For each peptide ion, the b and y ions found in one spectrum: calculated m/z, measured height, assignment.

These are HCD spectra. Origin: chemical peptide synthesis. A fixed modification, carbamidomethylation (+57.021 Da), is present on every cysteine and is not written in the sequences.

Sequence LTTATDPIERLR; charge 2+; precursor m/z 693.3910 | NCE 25
175.119 100 y1
215.139 30 b2
288.203 10 y2
387.224 20 b4
392.245 999 y6++
444.304 70 y3
586.325 40 y10++
603.298 220 b6
636.849 30 y11++
783.484 390 y6
942.478 20 b9
999.558 10 y8
1211.663 30 b11

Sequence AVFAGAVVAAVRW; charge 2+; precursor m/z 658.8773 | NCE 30
171.113 290 b2
318.181 490 b3
361.198 140 y2
389.218 110 b4
446.240 200 b5
460.267 100 y3
500.290 30 y10++
517.277 280 b6
531.304 220 y4
602.341 579 y5
616.345 160 b7
701.409 889 y6
800.478 629 y7
871.515 270 y8
928.536 999 y9
999.573 500 y10
1146.642 350 y11

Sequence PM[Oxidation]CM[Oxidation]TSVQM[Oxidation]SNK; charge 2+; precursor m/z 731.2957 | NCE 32
147.113 155 y1
245.095 999 b2
261.156 178 y2
348.188 422 y3
405.126 333 b3
495.223 444 y4
609.252 133 y10++
623.282 444 y5
653.209 155 b5
682.769 178 y11++
809.382 377 y7
839.310 111 b7
910.430 555 y8
1057.465 155 y9
1217.496 422 y10

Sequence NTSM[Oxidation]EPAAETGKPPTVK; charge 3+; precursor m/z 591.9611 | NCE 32
147.113 130 y1
216.098 330 b2
246.181 50 y2
303.130 30 b3
414.253 100 y8++
444.282 50 y4
450.165 10 b4
478.774 40 y9++
514.293 90 y10++
541.334 729 y5
549.811 60 y11++
579.208 40 b5
598.338 999 y12++
662.859 190 y13++
669.429 40 y6
726.451 190 y7
736.377 130 y14++
747.298 10 b7
779.893 230 y15++
814.385 10 b16++
827.499 250 y8
830.417 10 y16++
956.541 150 y9
1027.578 120 y10
1098.615 50 y11
1195.668 200 y12
1324.711 30 y13